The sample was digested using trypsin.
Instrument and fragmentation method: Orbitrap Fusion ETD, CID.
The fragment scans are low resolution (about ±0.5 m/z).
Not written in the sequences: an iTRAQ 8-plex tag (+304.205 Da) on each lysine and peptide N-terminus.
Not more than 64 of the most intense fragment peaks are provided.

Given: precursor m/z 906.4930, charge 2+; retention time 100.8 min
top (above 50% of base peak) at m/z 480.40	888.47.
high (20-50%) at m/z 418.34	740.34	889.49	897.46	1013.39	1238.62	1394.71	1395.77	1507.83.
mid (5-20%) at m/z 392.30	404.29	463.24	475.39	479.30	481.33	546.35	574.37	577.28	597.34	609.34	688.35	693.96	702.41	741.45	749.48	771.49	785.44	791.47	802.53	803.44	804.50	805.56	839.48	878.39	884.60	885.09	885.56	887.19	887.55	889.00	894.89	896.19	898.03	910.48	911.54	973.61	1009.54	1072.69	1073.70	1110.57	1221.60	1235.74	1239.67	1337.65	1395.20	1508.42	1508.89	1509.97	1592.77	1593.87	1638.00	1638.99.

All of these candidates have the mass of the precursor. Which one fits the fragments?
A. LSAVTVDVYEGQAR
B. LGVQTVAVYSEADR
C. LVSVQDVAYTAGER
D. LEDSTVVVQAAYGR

Choice B, LGVQTVAVYSEADR.

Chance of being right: 99%
Marked peaks:
418.34 b1
475.39 b2
546.35 a3
574.37 b3
577.28 y5
702.41 b4
740.34 y6
741.45 y6 isotope
785.44 b5-H2O
803.44 b5
839.48 y7
884.60 b6-H2O
897.46 prec-H2O(2+)
910.48 y8
911.54 y8 isotope
973.61 b7
1009.54 y9
1072.69 b8
1073.70 b8 isotope
1110.57 y10
1221.60 y11-NH3
1235.74 b9
1238.62 y11
1239.67 y11 isotope
1337.65 y12
1394.71 y13
1638.00 b13
1638.99 b13 isotope